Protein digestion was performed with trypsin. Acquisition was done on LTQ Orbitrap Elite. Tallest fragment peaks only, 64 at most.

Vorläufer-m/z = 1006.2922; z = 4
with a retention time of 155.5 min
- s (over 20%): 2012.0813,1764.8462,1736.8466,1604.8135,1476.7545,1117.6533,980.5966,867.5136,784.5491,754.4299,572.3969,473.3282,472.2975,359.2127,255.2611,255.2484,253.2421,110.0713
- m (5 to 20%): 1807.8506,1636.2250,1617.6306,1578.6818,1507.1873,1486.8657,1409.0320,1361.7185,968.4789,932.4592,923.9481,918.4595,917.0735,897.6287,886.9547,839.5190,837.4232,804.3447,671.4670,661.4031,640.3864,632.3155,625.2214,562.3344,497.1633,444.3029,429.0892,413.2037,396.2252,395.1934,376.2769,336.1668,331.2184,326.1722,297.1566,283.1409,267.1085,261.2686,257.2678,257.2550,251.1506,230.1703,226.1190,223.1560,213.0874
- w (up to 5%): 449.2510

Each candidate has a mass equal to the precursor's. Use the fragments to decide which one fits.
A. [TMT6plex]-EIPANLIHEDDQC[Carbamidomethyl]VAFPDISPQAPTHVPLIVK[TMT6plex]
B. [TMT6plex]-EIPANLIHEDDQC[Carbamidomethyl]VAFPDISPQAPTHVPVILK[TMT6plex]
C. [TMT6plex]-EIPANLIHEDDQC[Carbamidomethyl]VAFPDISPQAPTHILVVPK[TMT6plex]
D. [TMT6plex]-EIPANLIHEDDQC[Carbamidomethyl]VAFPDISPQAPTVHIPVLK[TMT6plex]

Candidate C, [TMT6plex]-EIPANLIHEDDQC[Carbamidomethyl]VAFPDISPQAPTHILVVPK[TMT6plex]. Per candidate, the matched b and y ions number 14 for A, 14 for B, 18 for C and 13 for D.

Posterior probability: 0.99
Assigned peaks: {"110.0713": "H immonium", "213.0874": "int. PD", "223.1560": "int. IH-CO", "226.1190": "int. PQ", "230.1703": "cleaved tag", "251.1506": "int. IH", "267.1085": "int. HE", "283.1409": "int. PAN", "297.1566": "int. PQA", "326.1722": "int. PDI", "331.2184": "a1", "336.1668": "int. PTH", "359.2127": "b1", "376.2769": "y1", "396.2252": "int. IPAN", "413.2037": "int. PDIS", "444.3029": "a2", "449.2510": "int. PTHI", "472.2975": "b2", "473.3282": "y2", "497.1633": "int. HEDD", "562.3344": "int. PTHIL", "572.3969": "y3", "632.3155": "int. PQAPTH", "640.3864": "b4", "661.4031": "int. PTHILV", "671.4670": "y4", "754.4299": "b5", "784.5491": "y5", "839.5190": "a6", "867.5136": "b6", "897.6287": "y6", "923.9481": "b14-NH3++", "932.4592": "b14++", "980.5966": "b7", "1117.6533": "b8", "1361.7185": "b10", "1476.7545": "b11", "1604.8135": "b12", "1736.8466": "a13", "1764.8462": "b13"}